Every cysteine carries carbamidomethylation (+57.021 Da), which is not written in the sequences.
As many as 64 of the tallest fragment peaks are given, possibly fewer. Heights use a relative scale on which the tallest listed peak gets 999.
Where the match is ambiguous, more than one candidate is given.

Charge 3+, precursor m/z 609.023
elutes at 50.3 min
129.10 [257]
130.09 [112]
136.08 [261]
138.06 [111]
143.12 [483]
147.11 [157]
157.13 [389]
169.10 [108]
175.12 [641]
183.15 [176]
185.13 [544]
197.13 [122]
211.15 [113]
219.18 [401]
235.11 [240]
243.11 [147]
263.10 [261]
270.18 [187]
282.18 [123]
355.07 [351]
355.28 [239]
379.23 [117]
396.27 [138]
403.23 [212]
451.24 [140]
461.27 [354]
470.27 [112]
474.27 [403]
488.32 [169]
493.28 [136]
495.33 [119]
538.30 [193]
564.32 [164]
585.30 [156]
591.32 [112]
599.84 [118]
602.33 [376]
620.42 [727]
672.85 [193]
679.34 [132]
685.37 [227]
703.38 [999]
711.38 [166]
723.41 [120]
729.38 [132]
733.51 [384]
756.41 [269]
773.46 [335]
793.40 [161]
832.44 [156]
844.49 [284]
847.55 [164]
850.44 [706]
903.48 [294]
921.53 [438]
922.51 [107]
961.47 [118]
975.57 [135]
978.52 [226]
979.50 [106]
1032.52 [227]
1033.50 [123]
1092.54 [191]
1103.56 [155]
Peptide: LK(+14.02)VPPAINQFTQALDR (prob. 85%)
Chemical formula: C83H137N23O23; Calculated monoisotopic mass: 1824.0258 Da; Matched intensity: 40%; Cleavages seen: 10 of 15; Species: Homo sapiens; Neutral mass: 1824.047 Da; Order taken from the database: L1-V3, P4-A6, L14-D15
Fragment ions:
129.10 [257] ?
130.09 [112] ?
136.08 [261] ?
138.06 [111] ?
143.12 [483] ?
147.11 [157] ?
157.13 [389] ?
169.10 [108] ?
175.12 [641] y1
183.15 [176] ?
185.13 [544] ?
197.13 [122] ?
211.15 [113] ?
219.18 [401] ?
235.11 [240] ?
243.11 [147] ?
263.10 [261] ?
270.18 [187] ?
282.18 [123] internal-PAI
355.07 [351] ?
355.28 [239] b3
379.23 [117] ?
396.27 [138] ?
403.23 [212] y3
451.24 [140] ?
461.27 [354] ?
470.27 [112] ?
474.27 [403] y4
488.32 [169] b9^2+
493.28 [136] ?
495.33 [119] ?
538.30 [193] ?
564.32 [164] ?
585.30 [156] y5-NH3
591.32 [112] ?
599.84 [118] ?
602.33 [376] y5
620.42 [727] b6
672.85 [193] ?
679.34 [132] ?
685.37 [227] y6-H2O
703.38 [999] y6
711.38 [166] ?
723.41 [120] ?
729.38 [132] ?
733.51 [384] b7
756.41 [269] ?
773.46 [335] ?
793.40 [161] ?
832.44 [156] y7-H2O
844.49 [284] ?
847.55 [164] b8
850.44 [706] y7
903.48 [294] ?
921.53 [438] ?
922.51 [107] ?
961.47 [118] y8-NH3
975.57 [135] ?
978.52 [226] y8
979.50 [106] ?
1032.52 [227] ?
1033.50 [123] ?
1092.54 [191] y9
1103.56 [155] ?

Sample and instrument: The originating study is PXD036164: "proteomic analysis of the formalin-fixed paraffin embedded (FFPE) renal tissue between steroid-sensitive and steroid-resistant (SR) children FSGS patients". The sample was taken from Homo sapiens. Conditions of this sample: material: kidney biopsy, formalin-fixed paraffin-embedded; clinical group: focal segmental glomerulosclerosis (children). Protease: trypsin. The peptide ions were fragmented by HCD; the mass spectrometer was Q Exactive HF.